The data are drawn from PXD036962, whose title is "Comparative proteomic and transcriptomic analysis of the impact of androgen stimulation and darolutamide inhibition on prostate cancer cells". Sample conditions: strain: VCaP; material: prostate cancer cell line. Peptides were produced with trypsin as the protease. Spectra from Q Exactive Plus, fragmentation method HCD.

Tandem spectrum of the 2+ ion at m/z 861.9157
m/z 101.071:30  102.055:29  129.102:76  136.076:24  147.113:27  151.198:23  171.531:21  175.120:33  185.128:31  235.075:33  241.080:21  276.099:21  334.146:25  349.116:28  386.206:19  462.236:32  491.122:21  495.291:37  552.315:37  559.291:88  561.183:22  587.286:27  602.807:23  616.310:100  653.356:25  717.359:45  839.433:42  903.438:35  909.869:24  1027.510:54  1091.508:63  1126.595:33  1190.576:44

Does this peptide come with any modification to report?
Yes, specifically oxidation on M5 and oxidation on M15.

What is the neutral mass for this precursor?
Multiplying (m/z − 1.00728) by 2 gives a neutral mass of 1721.817 Da.

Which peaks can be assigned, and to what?
147.113 → y1
462.236 → y4
559.291 → y5
616.310 → y6
717.359 → y7
903.438 → y8
1091.508 → y10
1190.576 → y11
185.128 → b2
386.206 → b4
129.102 → y1-H2O
495.291 → y5-CH4SO
552.315 → y6-CH4SO
653.356 → y7-CH4SO
1126.595 → y11-CH4SO
587.286 → y11-NH3²⁺
235.075 → int SM[+15.9949]
349.116 → int NSM[+15.9949]

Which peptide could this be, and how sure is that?
IANSM[+15.9949]VSTWTGPPAM[+15.9949]K
Chance of being right: 99%

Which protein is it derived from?
Transcription initiation factor TFIID subunit 2 (TAF2, Q6P1X5), residues 705 to 720.

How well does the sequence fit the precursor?
Error in ppm: +3.0 (calculated m/z 861.9131).